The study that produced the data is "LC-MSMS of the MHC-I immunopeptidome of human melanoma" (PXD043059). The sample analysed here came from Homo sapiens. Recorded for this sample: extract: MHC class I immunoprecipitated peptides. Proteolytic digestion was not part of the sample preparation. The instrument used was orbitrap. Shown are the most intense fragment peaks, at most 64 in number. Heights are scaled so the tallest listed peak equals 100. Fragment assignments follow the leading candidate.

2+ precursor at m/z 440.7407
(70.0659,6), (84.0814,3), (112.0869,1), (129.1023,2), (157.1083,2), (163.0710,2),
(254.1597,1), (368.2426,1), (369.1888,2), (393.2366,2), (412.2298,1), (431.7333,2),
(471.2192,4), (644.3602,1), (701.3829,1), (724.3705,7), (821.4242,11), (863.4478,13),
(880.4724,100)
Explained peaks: 70.0659 imm. P, 112.0869 imm. R-NH3, 163.0710 y2, 254.1597 b2, 393.2366 b3-NH3, 431.7333 precursor-H2O^2, 471.2192 y6, 644.3602 b6-NH3, 701.3829 b7-NH3, 724.3705 y8, 880.4724 precursor
Match: RPRPPGGSG, 99%
Mods: none
Monoisotopic mass: 879.4675 Da
Precursor mass error: -0.7 ppm
Bond coverage: 4 of 8
Protein's organism: Homo sapiens
Measured neutral mass: 879.467 Da